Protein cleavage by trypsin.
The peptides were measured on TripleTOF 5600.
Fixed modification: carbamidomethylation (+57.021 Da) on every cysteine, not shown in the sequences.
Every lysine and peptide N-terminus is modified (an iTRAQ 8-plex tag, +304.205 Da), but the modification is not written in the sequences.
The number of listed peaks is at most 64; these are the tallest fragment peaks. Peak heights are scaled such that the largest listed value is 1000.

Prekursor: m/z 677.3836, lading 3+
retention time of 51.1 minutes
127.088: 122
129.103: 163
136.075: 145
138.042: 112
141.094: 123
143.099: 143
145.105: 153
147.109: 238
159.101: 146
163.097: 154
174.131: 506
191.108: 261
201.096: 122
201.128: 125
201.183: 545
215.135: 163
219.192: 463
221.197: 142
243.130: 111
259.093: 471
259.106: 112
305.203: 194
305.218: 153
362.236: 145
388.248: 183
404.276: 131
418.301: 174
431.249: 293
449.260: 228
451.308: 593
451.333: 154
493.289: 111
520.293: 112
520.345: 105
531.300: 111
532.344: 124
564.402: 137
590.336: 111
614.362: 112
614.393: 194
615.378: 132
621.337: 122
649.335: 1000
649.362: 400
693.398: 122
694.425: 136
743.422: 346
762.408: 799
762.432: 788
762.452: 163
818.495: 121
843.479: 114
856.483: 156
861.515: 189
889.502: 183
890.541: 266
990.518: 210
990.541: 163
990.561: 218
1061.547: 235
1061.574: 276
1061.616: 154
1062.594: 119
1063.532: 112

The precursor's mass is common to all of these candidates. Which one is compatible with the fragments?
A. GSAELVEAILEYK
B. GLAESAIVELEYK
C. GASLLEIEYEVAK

Answer: A (GSAELVEAILEYK). Matched fragment ions of the b and y series: 9 for A, 5 for B and 1 for C.

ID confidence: confident, 99%
Fragment matches:
- 649.335: b4
- 762.432: b5
- 743.422: y3
- 431.249: b2-18
- 1061.574: b8
- 449.260: b2
- 614.393: y2
- 861.515: b6
- 990.541: b7
- 136.075: Y immonium
- 362.236: b1
- 843.479: b6-18